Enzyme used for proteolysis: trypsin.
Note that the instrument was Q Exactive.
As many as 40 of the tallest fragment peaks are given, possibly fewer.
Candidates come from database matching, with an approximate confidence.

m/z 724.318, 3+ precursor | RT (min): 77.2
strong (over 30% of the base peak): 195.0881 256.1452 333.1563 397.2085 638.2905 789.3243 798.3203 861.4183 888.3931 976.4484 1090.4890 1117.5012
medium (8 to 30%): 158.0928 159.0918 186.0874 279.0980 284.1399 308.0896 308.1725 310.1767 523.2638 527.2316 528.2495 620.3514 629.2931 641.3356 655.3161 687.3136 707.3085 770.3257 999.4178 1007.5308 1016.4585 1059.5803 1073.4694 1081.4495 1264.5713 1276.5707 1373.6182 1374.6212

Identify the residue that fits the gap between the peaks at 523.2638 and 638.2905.
Between the peaks lies a gap of 115.0267, matching aspartate (D), for which the residue mass is 115.0269.

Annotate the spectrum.
mz,ion
310.1767,y2 +YK
397.2085,y3 +S
528.2495,y4 +M
641.3356,y5 +L
861.4183,y7 +GY
976.4484,y8 +D
1090.4890,y9 +N
1276.5707,y10 +W
1373.6182,y11 +P
687.3136,y11++
195.0881,b2 +GH
308.1725,b3 +I
523.2638,b6 +GSA
638.2905,b7 +D
798.3203,b8 +C(+57.02)
1081.4495,b10 +PW
1073.4694,y9-NH3
770.3257,a8
256.1452,int(PW-CO)
284.1399,int(PW)
159.0918,W immonium
1374.6212,y11 M+1

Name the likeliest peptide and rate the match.
GHIGSADC(+57.02)PWNDGYLMSYK (almost certain)

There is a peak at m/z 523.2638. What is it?
m/z 523.2638 = b6; the first 6 residues (GHIGSA), charge 1+.

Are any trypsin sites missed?
None were missed.